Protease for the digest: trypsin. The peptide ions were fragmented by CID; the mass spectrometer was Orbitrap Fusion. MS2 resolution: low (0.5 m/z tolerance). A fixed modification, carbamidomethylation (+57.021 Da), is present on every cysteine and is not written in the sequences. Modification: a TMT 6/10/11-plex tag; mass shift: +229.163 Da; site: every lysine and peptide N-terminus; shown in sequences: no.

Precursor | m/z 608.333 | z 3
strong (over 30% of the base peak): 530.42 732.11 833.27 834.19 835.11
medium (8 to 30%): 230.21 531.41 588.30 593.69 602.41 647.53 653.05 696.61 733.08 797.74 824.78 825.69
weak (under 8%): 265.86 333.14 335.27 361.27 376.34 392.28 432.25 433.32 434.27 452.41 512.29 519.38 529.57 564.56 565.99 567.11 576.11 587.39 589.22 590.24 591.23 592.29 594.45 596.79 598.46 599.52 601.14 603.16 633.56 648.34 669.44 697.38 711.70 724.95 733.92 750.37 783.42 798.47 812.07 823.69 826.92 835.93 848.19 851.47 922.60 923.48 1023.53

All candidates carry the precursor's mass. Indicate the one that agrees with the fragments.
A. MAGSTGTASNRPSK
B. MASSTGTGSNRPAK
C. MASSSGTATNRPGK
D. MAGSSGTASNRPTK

Option C: MASSSGTATNRPGK.

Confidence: 0.99
Assigned peaks: 376.34: y1; 433.32: y2; 530.42: y3; 565.99: y9²⁺; 653.05: y11²⁺; 696.61: y12²⁺; 732.11: y13²⁺; 361.27: b1; 432.25: b2; 519.38: b3; 750.37: b6; 851.47: b7; 922.60: b8; 1023.53: b9; 647.53: b11²⁺; 588.30: b4-H2O; 602.41: p-H2O³⁺; 531.41: y3 13C; 923.48: b8 13C